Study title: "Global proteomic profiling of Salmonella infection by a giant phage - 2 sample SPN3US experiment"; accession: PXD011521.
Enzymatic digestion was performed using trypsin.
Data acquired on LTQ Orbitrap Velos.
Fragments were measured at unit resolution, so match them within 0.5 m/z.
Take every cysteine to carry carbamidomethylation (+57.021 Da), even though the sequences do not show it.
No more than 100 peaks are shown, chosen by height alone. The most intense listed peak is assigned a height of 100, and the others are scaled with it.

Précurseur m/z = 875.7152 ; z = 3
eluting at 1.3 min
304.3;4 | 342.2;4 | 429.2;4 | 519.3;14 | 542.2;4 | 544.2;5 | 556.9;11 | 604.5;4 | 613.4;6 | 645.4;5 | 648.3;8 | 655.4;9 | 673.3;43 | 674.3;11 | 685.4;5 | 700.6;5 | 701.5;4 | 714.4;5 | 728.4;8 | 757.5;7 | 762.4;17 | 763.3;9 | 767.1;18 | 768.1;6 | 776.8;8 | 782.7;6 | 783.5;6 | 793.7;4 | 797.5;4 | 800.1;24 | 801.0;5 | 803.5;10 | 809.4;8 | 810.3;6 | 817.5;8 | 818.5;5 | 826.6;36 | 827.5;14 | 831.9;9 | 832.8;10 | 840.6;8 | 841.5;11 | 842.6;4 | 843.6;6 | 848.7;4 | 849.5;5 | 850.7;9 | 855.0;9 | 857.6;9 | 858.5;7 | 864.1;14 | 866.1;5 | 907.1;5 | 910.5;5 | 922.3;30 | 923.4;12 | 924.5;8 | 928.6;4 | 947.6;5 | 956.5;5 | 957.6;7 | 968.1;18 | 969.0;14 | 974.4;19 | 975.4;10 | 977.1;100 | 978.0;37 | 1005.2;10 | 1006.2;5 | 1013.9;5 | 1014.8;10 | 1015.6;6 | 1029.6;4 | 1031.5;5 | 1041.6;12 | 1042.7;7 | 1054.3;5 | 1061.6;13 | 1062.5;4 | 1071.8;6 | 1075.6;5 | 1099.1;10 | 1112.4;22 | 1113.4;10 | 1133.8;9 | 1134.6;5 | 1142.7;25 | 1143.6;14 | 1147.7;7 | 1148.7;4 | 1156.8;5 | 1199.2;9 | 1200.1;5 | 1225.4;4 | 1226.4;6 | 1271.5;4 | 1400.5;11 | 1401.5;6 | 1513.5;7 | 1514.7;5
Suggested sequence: DILSDEP(+15.99)GMSPLEIW(+3.99)CNESQER
Probability correct: 45%
Alternatives: DILSDEPGM(+15.99)SPLEIW(+3.99)CNESQER (40%)
Assignments under the best match: y2+ (304.3), b3+ (342.2), b4+ (429.2), y4+ (519.3), b5+ (544.2), y8++ (556.9), y5+ (648.3), b6-H2O+ (655.4), b6+ (673.3), b6+ isotope (674.3), b14++ (757.5), y6+ (762.4), y6+ isotope (763.3), y13++ (826.6), y7+ (922.3), y7+ isotope (923.4), y16-H2O++ (968.1), b9+ (974.4), b9+ isotope (975.4), y16++ (977.1), y17++ (1041.6), y18++ (1099.1), y8+ (1112.4), y8+ isotope (1113.4), y19++ (1142.7), y20++ (1199.2), b12+ (1271.5), b13+ (1400.5), b13+ isotope (1401.5)